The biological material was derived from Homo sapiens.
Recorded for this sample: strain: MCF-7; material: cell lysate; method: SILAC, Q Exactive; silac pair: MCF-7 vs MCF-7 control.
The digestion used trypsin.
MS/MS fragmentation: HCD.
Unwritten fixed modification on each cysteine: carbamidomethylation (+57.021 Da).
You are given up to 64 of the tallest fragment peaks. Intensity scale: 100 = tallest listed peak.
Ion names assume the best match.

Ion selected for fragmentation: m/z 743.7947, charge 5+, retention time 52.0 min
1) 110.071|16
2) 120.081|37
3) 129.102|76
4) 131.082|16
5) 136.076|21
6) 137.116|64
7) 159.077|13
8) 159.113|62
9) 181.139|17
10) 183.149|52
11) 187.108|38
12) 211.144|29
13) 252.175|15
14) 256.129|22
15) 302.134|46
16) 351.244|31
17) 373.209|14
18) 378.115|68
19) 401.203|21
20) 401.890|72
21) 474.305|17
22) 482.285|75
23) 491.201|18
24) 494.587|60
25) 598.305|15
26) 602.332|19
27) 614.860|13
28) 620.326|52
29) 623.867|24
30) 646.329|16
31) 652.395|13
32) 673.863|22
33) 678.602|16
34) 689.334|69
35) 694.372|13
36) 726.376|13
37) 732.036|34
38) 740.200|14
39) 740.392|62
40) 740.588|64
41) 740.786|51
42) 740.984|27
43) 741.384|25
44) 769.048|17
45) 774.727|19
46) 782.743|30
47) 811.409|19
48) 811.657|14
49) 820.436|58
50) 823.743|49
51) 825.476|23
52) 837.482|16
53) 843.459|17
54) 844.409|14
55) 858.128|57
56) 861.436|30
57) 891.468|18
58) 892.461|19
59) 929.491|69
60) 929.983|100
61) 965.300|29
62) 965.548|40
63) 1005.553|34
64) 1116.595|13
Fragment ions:
120.081 → Imm-F
136.076 → Imm-Y
401.890 → y11 3+
474.305 → y4
494.587 → y13 3+
598.305 → y16 3+
602.332 → y11 2+
614.860 → b11-H2O 2+
623.867 → b11 2+
689.334 → y19 3+
694.372 → b6
732.036 → y20 3+
740.200 → parent-H2O 5+
740.392 → parent-NH3 5+
740.588 → parent-NH3 5+ isotope
740.786 → parent-NH3 5+ 2nd isotope
740.984 → parent-NH3 5+ 3rd isotope
741.384 → y13 2+
774.727 → y21 3+
823.743 → y22 3+
825.476 → b14 2+
861.436 → y23 3+
892.461 → b8
929.491 → parent 4+
1005.553 → b9
Ranked matches:
1) YGIRGFPTIKIFQKGESPVDYDGGRTRSDIVSR (prob. 90%)
Modifications: none; Calculated mass: 3713.9278 Da; Residues the ladder does not order: Y1-F6, P7-T8, G15-S17, P18-D20, Y21-D22, G23-D29, I30-R33